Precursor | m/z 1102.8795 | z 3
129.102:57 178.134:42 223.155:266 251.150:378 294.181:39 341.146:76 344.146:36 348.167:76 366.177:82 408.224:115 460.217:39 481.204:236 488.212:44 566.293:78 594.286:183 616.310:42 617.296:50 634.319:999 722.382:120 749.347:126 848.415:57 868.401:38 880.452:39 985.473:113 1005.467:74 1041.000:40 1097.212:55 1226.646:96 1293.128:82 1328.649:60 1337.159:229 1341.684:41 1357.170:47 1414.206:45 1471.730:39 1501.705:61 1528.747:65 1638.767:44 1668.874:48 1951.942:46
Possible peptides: {"HLDDLKGTFAQLSELHC(cam)DKLHVDPENFK": "almost certain"}
Formula: C146H224N40O46S | Calculated monoisotopic mass: 3305.6139 Da | Precursor error: +0.8 ppm | Share of listed intensity explained: 92% | Cleavages seen: 16 of 27 | Observed mass: 3305.617 Da | Order taken from the database: H1-L2, G7-T8, F9-L15, K19-L20, P24-E25, F27-K28
Assigned peaks: 129.102 = y1-H2O; 223.155 = a2; 251.150 = b2; 294.181 = y2; 341.146 = int(PEN); 344.146 = int(LDD); 348.167 = b3-H2O; 366.177 = b3; 408.224 = y3; 481.204 = b4; 488.212 = int(PENF); 566.293 = a5; 594.286 = b5; 616.310 = y5-H2O; 617.296 = y5-NH3; 634.319 = y5; 722.382 = b6; 749.347 = y6; 848.415 = y7; 880.452 = b8; 985.473 = y8; 1041.000 = b18++; 1097.212 = precursor-NH3+++; 1226.646 = y10; 1293.128 = y22++; 1328.649 = b23-NH3++; 1337.159 = b23++; 1341.684 = y11; 1357.170 = y23++; 1501.705 = y12; 1528.747 = y26++; 1638.767 = y13

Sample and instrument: Sampled organism(s): Homo sapiens. Sample details: material: cord blood serum; clinical group: HLA-conferred type 1 diabetes risk; time: birth. The peptides come from proteins digested with trypsin. Setup: Q Exactive HF, HCD.